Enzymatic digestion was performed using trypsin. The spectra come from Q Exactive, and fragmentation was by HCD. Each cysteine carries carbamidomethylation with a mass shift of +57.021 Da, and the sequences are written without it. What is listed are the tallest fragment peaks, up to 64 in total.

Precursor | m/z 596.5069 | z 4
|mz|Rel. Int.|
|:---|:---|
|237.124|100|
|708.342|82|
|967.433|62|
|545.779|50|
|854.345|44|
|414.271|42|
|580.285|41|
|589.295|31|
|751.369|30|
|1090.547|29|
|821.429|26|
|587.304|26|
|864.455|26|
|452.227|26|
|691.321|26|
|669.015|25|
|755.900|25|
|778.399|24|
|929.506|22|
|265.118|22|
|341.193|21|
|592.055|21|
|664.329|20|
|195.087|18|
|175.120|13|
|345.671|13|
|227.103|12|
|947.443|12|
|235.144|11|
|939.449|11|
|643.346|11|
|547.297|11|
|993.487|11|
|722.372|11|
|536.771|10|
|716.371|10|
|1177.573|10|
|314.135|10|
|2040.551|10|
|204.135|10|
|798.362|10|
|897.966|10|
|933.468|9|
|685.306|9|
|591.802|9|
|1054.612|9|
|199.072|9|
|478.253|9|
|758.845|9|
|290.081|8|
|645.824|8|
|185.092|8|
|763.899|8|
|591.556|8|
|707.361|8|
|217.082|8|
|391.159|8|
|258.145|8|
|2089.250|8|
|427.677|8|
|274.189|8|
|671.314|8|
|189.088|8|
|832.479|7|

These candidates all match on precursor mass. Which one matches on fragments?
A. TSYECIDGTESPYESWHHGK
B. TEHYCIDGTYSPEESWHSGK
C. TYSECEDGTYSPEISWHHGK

Choose C, TYSECEDGTYSPEISWHHGK. Tally of matched b and y ions: 6 for A, 1 for B and 12 for C.

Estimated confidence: 99%
Matched peaks:
204.14: y2
341.19: y3
478.25: y4
664.33: y5
751.37: y6
864.46: y7
993.49: y8
1090.55: y9
545.78: y9++
1177.57: y10
589.30: y10++
265.12: b2
536.77: y9-H2O++
580.29: y10-H2O++
798.36: y14-H2O++
237.12: a2
314.14: int. SPE